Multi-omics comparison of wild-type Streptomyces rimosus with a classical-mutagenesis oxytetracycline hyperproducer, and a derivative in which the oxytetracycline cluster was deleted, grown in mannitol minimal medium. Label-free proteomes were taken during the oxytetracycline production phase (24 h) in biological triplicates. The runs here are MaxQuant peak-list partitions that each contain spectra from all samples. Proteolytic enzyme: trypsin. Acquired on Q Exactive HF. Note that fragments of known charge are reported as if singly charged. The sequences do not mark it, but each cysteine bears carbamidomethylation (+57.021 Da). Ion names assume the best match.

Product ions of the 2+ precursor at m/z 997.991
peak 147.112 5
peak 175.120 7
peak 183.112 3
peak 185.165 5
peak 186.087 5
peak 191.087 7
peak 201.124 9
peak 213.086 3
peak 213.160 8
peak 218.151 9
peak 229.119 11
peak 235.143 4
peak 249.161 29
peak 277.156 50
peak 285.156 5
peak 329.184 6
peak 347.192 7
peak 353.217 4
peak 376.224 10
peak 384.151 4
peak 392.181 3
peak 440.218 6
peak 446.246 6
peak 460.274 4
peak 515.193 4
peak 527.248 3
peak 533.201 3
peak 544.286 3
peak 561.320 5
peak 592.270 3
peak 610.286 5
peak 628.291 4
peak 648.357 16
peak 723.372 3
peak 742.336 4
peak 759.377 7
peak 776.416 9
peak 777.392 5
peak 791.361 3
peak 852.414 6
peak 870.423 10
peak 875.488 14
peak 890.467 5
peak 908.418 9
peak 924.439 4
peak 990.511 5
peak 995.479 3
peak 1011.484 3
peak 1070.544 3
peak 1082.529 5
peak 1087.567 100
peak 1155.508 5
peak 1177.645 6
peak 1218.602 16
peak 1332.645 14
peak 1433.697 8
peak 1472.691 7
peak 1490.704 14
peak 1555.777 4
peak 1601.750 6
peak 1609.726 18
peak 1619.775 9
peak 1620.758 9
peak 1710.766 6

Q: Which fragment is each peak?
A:
147.112 y1
218.151 y2
347.192 y3
460.274 y4
561.320 y5
648.357 y6
776.416 y7
875.488 y8
990.511 y9
1087.567 y10
544.286 y10 2+
1218.602 y11
1332.645 y12
1433.697 y13
1490.704 y14
1619.775 y15
277.156 b2
376.224 b3
777.392 b7
908.418 b8
201.124 y2-NH3
329.184 y3-H2O
1070.544 y10-NH3
1472.691 y14-H2O
1601.750 y15-H2O
759.377 b7-H2O
249.161 a2
213.086 internal PD
229.119 internal VE
392.181 internal YVE
440.218 internal PDVQ
527.248 internal PDVQS
628.291 internal PDVQST

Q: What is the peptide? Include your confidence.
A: LYVEGTNMPDVQSTIEAK
Estimated probability: 0.99

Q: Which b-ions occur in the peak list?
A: b2, b3, b7 and b8.